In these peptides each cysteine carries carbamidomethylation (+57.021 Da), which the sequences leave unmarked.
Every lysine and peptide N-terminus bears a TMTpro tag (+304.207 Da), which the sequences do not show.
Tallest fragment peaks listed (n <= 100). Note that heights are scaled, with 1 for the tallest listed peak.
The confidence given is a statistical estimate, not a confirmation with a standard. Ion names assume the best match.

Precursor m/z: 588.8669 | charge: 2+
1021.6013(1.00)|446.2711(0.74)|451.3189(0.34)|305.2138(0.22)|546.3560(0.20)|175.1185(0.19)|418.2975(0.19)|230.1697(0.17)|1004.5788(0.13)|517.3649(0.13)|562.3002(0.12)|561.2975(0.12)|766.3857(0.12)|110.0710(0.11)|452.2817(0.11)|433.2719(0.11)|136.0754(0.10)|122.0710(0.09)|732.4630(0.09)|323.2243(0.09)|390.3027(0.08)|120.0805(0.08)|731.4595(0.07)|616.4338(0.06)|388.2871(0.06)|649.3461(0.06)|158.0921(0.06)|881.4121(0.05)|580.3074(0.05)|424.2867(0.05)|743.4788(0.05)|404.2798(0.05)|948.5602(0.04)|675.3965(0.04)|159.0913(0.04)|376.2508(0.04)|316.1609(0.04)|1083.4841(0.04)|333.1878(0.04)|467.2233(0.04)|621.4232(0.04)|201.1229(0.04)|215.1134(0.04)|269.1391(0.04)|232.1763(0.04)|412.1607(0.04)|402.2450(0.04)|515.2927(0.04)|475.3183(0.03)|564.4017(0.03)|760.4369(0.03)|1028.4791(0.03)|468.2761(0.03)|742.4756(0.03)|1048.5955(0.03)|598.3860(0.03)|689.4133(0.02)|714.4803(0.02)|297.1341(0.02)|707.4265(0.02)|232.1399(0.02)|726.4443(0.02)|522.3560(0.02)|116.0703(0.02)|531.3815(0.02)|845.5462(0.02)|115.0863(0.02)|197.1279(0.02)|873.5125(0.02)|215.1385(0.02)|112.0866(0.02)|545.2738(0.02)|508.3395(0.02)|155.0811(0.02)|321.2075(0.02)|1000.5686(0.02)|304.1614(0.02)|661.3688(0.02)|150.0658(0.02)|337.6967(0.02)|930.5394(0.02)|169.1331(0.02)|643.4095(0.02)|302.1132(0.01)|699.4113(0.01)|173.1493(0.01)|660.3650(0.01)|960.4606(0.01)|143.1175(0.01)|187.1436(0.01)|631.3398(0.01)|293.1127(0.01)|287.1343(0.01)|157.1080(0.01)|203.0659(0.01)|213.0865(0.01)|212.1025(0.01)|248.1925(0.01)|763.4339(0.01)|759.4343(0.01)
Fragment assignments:
175.12 y1
232.14 y2
333.19 y3
446.27 y4
561.30 y5
660.37 y6
759.43 y7
418.30 b1
517.36 b2
616.43 b3
731.46 b4
157.11 y1-H2O
158.09 y1-NH3
215.11 y2-NH3
316.16 y3-NH3
390.30 a1
112.09 immonium R-NH3
305.21 tag ion
Leading candidate: IVVN(deam)LTGR, 99%
Modified residues: deamidation on N4
Monoisotopic mass: 1175.7199 Da
Precursor error: -0.5 ppm
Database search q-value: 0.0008
Protein match: Small ribosomal subunit protein uS8 (Rps15a, P62245)
Location: 61-68
Precursor neutral mass: 1175.719 Da

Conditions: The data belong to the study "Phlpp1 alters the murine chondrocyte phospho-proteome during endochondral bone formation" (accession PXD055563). The sample analysed here came from Mus musculus. The protein sample was treated with trypsin for digestion. Instrument: Orbitrap Fusion Lumos.